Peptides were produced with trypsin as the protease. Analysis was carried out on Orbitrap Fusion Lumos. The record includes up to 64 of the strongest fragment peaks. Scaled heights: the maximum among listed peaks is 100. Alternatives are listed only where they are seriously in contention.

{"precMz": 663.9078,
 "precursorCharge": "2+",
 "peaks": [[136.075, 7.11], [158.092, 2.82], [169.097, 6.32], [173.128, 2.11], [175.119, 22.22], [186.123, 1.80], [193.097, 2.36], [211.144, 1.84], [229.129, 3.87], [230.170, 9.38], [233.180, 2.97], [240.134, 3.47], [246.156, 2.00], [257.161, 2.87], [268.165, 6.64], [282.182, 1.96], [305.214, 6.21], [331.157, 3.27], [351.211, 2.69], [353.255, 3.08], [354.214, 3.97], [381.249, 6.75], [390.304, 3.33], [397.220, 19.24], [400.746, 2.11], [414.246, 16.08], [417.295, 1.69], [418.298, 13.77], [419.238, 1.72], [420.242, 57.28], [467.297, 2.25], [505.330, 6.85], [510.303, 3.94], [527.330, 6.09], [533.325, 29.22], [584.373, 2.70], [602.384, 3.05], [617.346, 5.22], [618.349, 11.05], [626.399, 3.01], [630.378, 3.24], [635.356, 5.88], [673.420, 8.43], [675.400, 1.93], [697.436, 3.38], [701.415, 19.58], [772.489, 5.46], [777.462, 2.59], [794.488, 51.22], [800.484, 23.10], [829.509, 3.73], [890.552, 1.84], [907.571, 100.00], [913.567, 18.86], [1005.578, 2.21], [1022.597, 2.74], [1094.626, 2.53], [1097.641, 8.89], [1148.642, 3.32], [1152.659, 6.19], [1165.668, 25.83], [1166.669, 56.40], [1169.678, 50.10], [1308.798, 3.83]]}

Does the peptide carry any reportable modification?
Yes. Reportable: a TMTpro tag on the N-terminus.

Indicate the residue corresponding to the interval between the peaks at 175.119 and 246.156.
Between the peaks lies a gap of 71.037, matching alanine (A), for which the residue mass is 71.037.

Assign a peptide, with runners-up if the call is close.
1. [TMTpro]-DIPAVLPAAR (very high, 99%)

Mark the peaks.
- y1, 175.119
- y2, 246.156
- y4, 414.246
- y5, 527.330
- y6, 626.399
- y7, 697.436
- y8, 794.488
- y9, 907.571
- b1, 420.242
- b2, 533.325
- b3, 630.378
- b4, 701.415
- b5, 800.484
- b6, 913.567
- y1-NH3, 158.092
- y2-NH3, 229.129
- y4-NH3, 397.220
- y5-NH3, 510.303
- y8-NH3, 777.462
- y9-NH3, 890.552
- a2, 505.330
- a3, 602.384
- a4, 673.420
- a5, 772.489
- int. PA, 169.097
- int. IP, 211.144
- int. PAA, 240.134
- int. PAV, 268.165
- int. IPA, 282.182
- int. IPAV, 381.249
- whole tag, 305.214

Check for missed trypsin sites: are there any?
No.

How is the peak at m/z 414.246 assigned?
The m/z 414.246 peak is y4, meaning the last 4 residues (PAAR), charge 1+.

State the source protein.
Protein YIPF3 (Yipf3, Q3UDR8), residues 318 to 327.